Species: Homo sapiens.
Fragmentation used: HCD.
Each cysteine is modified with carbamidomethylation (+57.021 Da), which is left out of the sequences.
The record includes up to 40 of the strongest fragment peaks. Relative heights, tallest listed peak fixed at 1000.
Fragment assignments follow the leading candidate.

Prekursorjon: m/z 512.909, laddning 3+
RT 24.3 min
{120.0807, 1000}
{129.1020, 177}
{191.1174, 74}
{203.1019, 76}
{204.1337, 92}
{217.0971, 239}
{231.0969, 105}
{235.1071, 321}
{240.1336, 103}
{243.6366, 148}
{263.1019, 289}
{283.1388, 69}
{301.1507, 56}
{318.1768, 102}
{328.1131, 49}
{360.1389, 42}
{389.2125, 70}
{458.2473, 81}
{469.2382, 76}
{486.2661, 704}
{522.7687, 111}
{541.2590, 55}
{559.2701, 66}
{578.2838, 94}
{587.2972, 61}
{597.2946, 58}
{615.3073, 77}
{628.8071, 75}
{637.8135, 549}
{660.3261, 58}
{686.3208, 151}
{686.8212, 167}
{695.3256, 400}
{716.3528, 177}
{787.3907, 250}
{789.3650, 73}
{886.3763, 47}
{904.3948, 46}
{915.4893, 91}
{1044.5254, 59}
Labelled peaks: 204.1337 y2+, 318.1768 y3+, 389.2125 y4+, 486.2661 y5+, 243.6366 y5++, 615.3073 y6+, 716.3528 y7+, 787.3907 y8+, 915.4893 y9+, 458.2473 y9++, 1044.5254 y10+, 522.7687 y10++, 637.8135 y12++, 695.3256 y13++, 263.1019 b2+, 129.1020 y1-H2O+, 301.1507 y3-NH3+, 469.2382 y5-NH3+, 597.2946 y6-H2O+, 578.2838 y11-H2O++, 628.8071 y12-H2O++, 686.3208 y13-H2O++, 904.3948 b8-H2O+, 235.1071 a2+, 203.1019 internal TE-CO, 231.0969 internal TE, 283.1388 internal PAN, 360.1389 internal TEE, 120.0807 Imm-F, 686.8212 y13-H2O++ 13C
Putative peptide: FDTEEKATEPANGK
Certainty: secure, 99%
Molecular formula: C65H101N17O26
Backbone bonds with an ion: 11 of 13
From protein: Putative ankyrin repeat domain-containing protein 26-like protein (ANKRD26P1, Q6NSI1)